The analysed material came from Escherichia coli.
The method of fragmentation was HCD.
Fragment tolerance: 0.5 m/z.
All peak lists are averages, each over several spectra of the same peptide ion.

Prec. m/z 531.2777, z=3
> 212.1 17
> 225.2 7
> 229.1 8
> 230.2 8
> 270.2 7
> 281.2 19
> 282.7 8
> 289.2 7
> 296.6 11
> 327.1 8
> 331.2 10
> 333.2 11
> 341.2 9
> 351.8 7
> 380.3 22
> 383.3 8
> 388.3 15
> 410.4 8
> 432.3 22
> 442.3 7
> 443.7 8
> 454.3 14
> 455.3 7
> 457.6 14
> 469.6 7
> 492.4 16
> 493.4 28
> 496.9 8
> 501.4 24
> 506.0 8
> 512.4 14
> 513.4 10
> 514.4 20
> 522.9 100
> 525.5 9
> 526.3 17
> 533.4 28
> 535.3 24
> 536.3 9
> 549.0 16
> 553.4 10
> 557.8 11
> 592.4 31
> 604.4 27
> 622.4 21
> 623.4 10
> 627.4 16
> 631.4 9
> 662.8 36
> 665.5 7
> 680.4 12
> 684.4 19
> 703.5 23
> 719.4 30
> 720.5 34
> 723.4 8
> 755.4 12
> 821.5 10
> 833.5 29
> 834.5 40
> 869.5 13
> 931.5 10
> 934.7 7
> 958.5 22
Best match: RLLEN(deam)GANTSFVNR
Match confidence: confident, 99%
Molecular formula: C67H110N22O23 | Monoisotopic mass: 1590.8114 Da | Intensity explained: 21% | Backbone bonds with an ion: 11 of 13 | Protein match: Bifunctional protein PutA (putA, P09546) | Species: Escherichia coli
Annotated peaks:
- 289.2: y2+
- 388.3: y3+
- 535.3: y4+
- 622.4: y5+
- 723.4: y6+
- 270.2: b2+
- 383.3: b3+
- 512.4: b4+
- 627.4: b5+
- 684.4: b6+
- 755.4: b7+
- 869.5: b8+
- 604.4: y5-H2O+
- 525.5: precursor-H2O+++
- 536.3: y4+ isotope
- 623.4: y5+ isotope